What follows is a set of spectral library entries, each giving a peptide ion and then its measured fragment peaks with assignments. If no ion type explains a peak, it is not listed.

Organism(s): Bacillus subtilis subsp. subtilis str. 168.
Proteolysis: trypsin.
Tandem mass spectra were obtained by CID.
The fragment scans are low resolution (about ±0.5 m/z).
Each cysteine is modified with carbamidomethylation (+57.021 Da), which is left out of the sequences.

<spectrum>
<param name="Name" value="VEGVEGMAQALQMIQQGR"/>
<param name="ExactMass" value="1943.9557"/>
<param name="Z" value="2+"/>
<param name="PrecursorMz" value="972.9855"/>
<productMz>360.27 470.31 488.27 601.36 674.37 732.48 755.39 773.46 843.51 844.54 859.01 860.59 884.45 901.47 902.38 954.68 955.68 1044.63 1067.62 1085.63 1155.78 1172.69 1173.75 1213.71 1243.75 1244.87 1344.80 1345.80 1374.87 1413.77 1431.89 1457.72 1458.74 1560.89 1585.93 1714.01</productMz>
<h>14 14 62 40 10 65 6 12 14 6 23 100 6 36 7 28 15 64 6 53 13 58 9 34 59 8 26 6 10 6 52 67 8 18 27 17</h>
<ion>"y3" "y4-18" "y4" "y5" "a7" "y6" "b8-18" "b8" "y7-17" "y7-17 M+1" "y16^2" "y7" "b9-17" "b9" "b9 M+1" "b10-18" "b10-18 M+1" "y9" "b11-18" "b11" "y10-17" "y10" "y10 M+1" "b12" "y11" "y11 M+1" "b13" "b13 M+1" "y12" "y13-18" "y13" "b14" "b14 M+1" "y14" "b15" "b16"</ion>
</spectrum>
ID confidence: 0.99

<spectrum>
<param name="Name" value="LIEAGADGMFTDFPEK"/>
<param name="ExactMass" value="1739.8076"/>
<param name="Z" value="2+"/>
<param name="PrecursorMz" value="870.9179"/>
<productMz>373.26 520.28 555.41 635.44 670.32 727.35 736.42 757.91 858.48 862.02 883.47 1005.56 1014.58 1071.61 1186.60 1203.59 1221.64 1257.76 1314.71 1350.61 1368.69 1369.75 1385.64 1514.79</productMz>
<h>59 53 14 35 21 14 51 66 49 42 78 28 20 100 93 20 59 44 77 30 80 17 81 33</h>
<ion>"y3" "y4" "b6" "y5" "b7" "b8" "y6" "y14^2" "b9" "parent-18^2" "y7" "b10" "y8" "y9" "y10" "b12-18" "b12" "y11" "y12" "b13-18" "b13" "b13 M+1" "y13" "y14"</ion>
</spectrum>
ID confidence: 0.90

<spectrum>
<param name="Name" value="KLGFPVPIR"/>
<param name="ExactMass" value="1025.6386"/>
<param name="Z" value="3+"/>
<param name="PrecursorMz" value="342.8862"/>
<productMz>120.04 175.10 193.17 272.14 321.73 385.25 543.36 642.47</productMz>
<h>8 12 18 24 81 100 15 7</h>
<ion>"imm(F)" "y1" "y3^2" "b5^2" "b6^2" "y3" "b5" "b6"</ion>
</spectrum>
ID confidence: 0.85

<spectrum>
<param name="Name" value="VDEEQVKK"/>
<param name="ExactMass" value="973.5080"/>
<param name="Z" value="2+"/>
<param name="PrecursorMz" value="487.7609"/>
<productMz>147.16 187.16 215.15 257.29 275.23 326.14 344.28 356.33 371.86 374.28 380.85 438.38 473.32 478.84 502.37 583.33 601.37 602.39 631.41 632.55 700.42 701.49 760.48 761.60 828.45 875.52 876.63</productMz>
<h>5 9 16 4 10 3 8 8 98 17 100 84 6 62 17 4 10 4 21 4 22 4 69 13 5 34 10</h>
<ion>"y1" "a2" "b2" "y2-18" "y2" "b3-18" "b3" "y3-18" "y6-18^2" "y3" "y6^2" "y7^2" "b4" "parent-18^2" "y4" "b5-18" "b5" "b5 M+1" "y5" "y5 M+1" "b6" "b6 M+1" "y6" "y6 M+1" "b7" "y7" "y7 M+1"</ion>
</spectrum>
ID confidence: 0.99

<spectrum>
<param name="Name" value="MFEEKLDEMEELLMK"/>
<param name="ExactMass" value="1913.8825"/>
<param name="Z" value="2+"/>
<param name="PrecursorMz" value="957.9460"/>
<productMz>391.29 408.32 504.46 537.27 633.58 665.39 760.50 762.61 778.39 779.57 892.69 893.53 948.99 1022.69 1023.71 1137.69 1138.65 1153.67 1250.63 1251.77 1378.99 1380.09 1411.65 1507.97 1524.83 1525.81 1637.92 1638.88</productMz>
<h>11 10 13 12 14 12 14 21 29 12 21 47 24 36 17 70 29 11 100 37 32 11 15 13 15 10 18 14</h>
<ion>"y3" "b3" "y4" "b4" "y5" "b5" "b6-18" "y6" "b6" "b6 M+1" "y14^2" "y7 or b7" "parent-18^2" "y8" "y8 M+1" "y9" "y9 M+1" "b9" "y10" "y10 M+1" "y11" "y11 M+1" "b11" "y12" "b12" "b12 M+1" "b13" "b13 M+1"</ion>
</spectrum>
ID confidence: 0.99

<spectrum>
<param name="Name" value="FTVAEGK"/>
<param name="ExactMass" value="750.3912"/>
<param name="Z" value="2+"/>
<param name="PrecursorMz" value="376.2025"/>
<productMz>147.14 204.23 221.08 231.21 249.01 330.20 348.08 367.10 404.23 503.30 504.46 548.35 604.48</productMz>
<h>3 5 16 2 32 11 5 100 13 66 2 3 10</h>
<ion>"y1" "y2" "a2" "b2-18" "b2" "b3-18" "b3" "parent-18^2" "y4" "y5" "y5 M+1" "b5" "y6"</ion>
</spectrum>
ID confidence: 0.99